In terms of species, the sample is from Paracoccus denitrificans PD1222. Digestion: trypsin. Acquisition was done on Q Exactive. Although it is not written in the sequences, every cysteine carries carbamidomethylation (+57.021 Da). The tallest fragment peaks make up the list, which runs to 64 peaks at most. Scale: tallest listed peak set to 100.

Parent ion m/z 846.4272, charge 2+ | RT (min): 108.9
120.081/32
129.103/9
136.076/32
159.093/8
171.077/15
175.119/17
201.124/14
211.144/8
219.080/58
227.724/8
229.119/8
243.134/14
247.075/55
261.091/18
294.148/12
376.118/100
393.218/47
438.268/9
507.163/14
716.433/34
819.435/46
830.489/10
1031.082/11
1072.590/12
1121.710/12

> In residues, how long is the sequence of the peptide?
14 residues long.

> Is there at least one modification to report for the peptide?
Yes. Modification list: oxidation on M13.

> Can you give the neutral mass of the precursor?
A neutral mass of 1690.840 Da follows from (m/z − 1.00728) × 2.

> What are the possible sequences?
1) DMEMLEINPLIVM(ox)K (99%)

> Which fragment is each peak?
| m/z | ion |
|---|---|
| 294.148 | y2 |
| 393.218 | y3 |
| 716.433 | y6 |
| 830.489 | y7 |
| 1072.590 | y9 |
| 247.075 | b2 |
| 376.118 | b3 |
| 507.163 | b4 |
| 129.103 | y1-H2O |
| 219.080 | a2 |
| 211.144 | internal-PL |
| 243.134 | internal-LE |
| 261.091 | internal-ME |
| 438.268 | internal-INPL |

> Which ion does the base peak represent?
It is b3 at m/z 376.118: the first 3 residues (DME), charge 1+.

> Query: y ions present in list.
y2, y3, y6, y7 and y9.

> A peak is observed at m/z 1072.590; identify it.
The identity of the m/z 1072.590 peak is y9: the last 9 residues (EINPLIVMK), charge 1+.